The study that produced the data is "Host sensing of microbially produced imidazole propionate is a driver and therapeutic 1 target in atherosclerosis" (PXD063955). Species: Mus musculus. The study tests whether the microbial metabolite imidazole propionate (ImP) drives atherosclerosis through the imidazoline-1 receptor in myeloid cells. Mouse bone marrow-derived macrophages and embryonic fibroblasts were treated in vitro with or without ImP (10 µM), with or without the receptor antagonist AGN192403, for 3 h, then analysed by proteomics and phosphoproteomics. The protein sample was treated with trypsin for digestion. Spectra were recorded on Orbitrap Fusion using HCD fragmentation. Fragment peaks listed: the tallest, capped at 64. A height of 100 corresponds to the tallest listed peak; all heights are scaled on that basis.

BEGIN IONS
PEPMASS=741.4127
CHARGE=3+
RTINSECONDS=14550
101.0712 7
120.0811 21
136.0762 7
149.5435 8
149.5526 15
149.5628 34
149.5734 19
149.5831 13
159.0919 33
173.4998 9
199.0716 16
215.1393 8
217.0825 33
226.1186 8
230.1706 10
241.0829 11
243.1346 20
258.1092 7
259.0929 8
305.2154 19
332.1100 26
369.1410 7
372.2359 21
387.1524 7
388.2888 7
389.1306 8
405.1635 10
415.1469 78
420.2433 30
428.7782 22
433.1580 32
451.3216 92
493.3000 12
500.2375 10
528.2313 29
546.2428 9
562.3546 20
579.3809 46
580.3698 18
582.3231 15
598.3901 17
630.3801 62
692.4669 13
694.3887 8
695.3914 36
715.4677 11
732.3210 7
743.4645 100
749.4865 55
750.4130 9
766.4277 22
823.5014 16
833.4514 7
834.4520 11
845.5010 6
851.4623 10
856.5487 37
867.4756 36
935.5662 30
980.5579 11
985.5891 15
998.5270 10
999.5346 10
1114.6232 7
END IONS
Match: [TMTpro]-DPLILEEQLTADEK[TMTpro] (0.90)
Elemental formula: C86[13C]14H166N18[15N]4O33 | Share of listed intensity explained: 40% | Backbone bonds with an ion: 11 of 13 | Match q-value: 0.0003 | Protein: Glutaryl-CoA dehydrogenase, mitochondrial (Gcdh, Q60759) | Location: 52-65 | Organism: Mus musculus | Observed mass: 2221.216 Da | Order not fixed by the main ion series: P2-L3, E7-Q8
Peak identities: 101.0712 is immonium Q, 305.2154 is cleaved tag, 369.1410 is int EEQ-H2O, 387.1524 is int EEQ, 420.2433 is b1, 451.3216 is y1, 500.2375 is int LEEQ, 562.3546 is y2-H2O, 580.3698 is y2, 630.3801 is b3, 695.3914 is y3, 715.4677 is a4, 743.4645 is b4, 766.4277 is y4, 856.5487 is b5, 867.4756 is y5, 980.5579 is y6, 985.5891 is b6